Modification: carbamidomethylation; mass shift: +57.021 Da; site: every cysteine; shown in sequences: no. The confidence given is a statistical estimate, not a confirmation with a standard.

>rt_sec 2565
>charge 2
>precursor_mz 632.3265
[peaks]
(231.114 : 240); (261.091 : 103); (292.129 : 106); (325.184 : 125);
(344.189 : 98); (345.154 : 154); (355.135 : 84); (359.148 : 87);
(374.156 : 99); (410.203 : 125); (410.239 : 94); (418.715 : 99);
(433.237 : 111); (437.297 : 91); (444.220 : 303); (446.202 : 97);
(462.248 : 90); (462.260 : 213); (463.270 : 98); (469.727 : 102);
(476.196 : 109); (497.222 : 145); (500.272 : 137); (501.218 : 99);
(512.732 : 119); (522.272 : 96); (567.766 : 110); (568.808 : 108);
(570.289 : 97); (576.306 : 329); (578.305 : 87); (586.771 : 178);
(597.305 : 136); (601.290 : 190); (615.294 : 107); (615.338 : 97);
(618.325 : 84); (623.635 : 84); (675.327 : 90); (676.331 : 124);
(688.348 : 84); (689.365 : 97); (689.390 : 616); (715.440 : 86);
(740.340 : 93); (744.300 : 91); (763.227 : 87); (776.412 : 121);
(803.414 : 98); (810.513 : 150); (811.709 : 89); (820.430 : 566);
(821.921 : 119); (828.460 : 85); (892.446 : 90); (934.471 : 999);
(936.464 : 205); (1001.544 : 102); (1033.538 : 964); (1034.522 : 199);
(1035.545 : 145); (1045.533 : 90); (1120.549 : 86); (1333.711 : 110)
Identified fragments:
* 934.47 = y8
* 1033.54 = y9
* 689.39 = y6
* 820.43 = y7
* 576.31 = y5
* 444.22 = b4
* 231.11 = b2
* 462.26 = y4
* 345.15 = internal-MVN
* 476.20 = internal-MVNM
* 446.20 = internal-MLNS
* 688.35 = b6
Hits:
1) VMVNMLNSLSR | 99%
Mods: none; Elemental formula: C52H94N16O16S2; Precursor mass error: -7.2 ppm; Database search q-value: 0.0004; Neutral mass: 1262.638 Da; Order taken from the database: V1-M2, S8-R11

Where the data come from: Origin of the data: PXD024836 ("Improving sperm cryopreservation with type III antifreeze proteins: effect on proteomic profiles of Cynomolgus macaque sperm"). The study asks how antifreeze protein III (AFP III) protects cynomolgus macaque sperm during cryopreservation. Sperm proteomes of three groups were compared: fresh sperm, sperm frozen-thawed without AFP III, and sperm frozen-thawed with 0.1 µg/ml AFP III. Protease used: trypsin. Recorded on timsTOF Pro.